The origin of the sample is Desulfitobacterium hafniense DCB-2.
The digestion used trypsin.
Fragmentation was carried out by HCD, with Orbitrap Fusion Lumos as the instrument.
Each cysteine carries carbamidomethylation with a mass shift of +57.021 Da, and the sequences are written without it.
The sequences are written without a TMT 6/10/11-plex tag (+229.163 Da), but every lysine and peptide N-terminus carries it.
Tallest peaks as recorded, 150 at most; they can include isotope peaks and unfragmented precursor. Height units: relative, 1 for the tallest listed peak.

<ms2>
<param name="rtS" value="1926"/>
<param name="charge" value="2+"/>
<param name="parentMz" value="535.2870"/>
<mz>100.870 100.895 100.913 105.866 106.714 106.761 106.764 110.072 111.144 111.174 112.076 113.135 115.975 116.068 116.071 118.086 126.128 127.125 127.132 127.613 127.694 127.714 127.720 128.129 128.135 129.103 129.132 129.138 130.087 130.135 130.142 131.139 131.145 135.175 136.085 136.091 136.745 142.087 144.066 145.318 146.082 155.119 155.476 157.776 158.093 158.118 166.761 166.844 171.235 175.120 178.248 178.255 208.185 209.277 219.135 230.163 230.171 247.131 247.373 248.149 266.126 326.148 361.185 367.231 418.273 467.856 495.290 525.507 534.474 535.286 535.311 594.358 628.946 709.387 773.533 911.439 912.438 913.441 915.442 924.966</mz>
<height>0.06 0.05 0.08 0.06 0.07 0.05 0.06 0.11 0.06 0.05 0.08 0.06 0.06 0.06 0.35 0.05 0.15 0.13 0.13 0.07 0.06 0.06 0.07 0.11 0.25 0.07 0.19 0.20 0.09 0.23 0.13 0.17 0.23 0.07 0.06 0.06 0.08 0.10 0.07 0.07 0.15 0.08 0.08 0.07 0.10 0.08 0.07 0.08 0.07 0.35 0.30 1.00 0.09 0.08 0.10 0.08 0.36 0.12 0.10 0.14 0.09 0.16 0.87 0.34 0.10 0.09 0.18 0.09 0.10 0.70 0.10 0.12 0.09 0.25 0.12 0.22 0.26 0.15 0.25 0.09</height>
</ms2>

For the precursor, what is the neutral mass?
From (m/z − 1.00728) × 2 we get 1068.559 Da.

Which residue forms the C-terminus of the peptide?
R = arginine.

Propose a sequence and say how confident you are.
* HQVDGER, probability 90%

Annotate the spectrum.
  110.072 immonium H
  126.128 reporter ion
  127.125 reporter ion
  127.132 reporter ion
  128.129 reporter ion
  128.135 reporter ion
  129.132 reporter ion
  129.138 reporter ion
  130.135 reporter ion
  130.142 reporter ion
  131.139 reporter ion
  131.145 reporter ion
  158.093 y1-NH3
  175.120 y1
  230.171 whole tag
  361.185 y3
  367.231 b1
  495.290 b2
  535.286 precursor(2+)
  594.358 b3
  709.387 b4

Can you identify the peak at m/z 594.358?
Assignment for m/z 594.358: b3, i.e. the first 3 residues (HQV), charge 1+.

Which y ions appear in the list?
y1 and y3.